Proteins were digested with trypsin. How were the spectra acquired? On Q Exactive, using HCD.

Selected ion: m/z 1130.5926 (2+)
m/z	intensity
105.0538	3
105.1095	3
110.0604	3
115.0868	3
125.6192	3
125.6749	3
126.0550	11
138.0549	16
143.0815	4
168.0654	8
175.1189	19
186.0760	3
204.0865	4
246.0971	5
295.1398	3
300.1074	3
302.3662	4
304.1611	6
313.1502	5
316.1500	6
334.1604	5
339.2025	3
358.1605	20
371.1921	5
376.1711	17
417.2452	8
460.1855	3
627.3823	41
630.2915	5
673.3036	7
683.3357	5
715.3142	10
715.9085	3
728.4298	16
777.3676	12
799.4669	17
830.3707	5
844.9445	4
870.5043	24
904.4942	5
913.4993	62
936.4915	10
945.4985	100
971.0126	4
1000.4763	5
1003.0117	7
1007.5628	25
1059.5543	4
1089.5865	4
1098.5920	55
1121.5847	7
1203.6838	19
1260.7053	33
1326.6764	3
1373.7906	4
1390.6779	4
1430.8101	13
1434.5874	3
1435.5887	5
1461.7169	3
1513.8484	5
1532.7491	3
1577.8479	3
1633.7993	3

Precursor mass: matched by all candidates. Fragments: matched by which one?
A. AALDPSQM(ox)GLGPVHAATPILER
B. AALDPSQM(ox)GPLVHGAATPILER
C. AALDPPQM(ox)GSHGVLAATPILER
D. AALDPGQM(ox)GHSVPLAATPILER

A, i.e. AALDPSQM(ox)GLGPVHAATPILER.

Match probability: 99%
Fragment matches: a2 115.0868, b2 143.0815, y1 175.1189, int. PSQ-18 295.1398, y2 304.1611, int. PSQ 313.1502, b4 371.1921, y3 417.2452, int. PSQM(ox) 460.1855, y5 627.3823, int. PSQM(ox)GL 630.2915, b7 683.3357, y14(2+) 715.9085, y6 728.4298, y7 799.4669, b8 830.3707, y16-17(2+) 844.9445, y8 870.5043, y18-64(2+) 913.4993, y18-18(2+) 936.4915, y18(2+) 945.4985, y19-64(2+) 971.0126, b10 1000.4763, y19(2+) 1003.0117, y9 1007.5628, y20(2+) 1059.5543, parent-64(2+) 1098.5920, parent-18(2+) 1121.5847, y11 1203.6838, y12 1260.7053, b14-64 1326.6764, y13 1373.7906, b14 1390.6779, y14 1430.8101, b15 1461.7169, y15-64 1513.8484, b16 1532.7491, y15 1577.8479, b17 1633.7993